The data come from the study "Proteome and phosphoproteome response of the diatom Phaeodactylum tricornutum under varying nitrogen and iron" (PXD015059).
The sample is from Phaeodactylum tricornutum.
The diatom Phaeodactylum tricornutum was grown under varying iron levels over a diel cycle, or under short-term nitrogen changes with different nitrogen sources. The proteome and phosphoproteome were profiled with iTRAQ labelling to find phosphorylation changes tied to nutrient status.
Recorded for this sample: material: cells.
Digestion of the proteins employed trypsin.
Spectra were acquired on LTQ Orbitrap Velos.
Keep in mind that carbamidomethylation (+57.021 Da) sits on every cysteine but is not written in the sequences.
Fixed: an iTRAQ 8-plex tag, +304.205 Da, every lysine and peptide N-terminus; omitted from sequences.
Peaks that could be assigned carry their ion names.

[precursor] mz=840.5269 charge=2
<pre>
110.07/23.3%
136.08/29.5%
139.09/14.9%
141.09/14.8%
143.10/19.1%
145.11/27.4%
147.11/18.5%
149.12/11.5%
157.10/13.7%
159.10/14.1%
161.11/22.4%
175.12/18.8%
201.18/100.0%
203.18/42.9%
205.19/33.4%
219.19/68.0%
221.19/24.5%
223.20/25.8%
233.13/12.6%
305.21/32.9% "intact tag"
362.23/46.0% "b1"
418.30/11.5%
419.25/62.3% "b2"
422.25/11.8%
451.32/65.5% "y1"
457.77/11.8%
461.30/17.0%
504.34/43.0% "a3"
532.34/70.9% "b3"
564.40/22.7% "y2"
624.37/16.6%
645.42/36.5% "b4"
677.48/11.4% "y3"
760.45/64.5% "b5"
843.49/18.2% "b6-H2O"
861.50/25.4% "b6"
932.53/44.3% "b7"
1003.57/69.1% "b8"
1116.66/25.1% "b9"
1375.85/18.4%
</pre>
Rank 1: GGLIDTAALLK
Conf.: high
Species: Phaeodactylum tricornutum
Observed mass: 1679.039 Da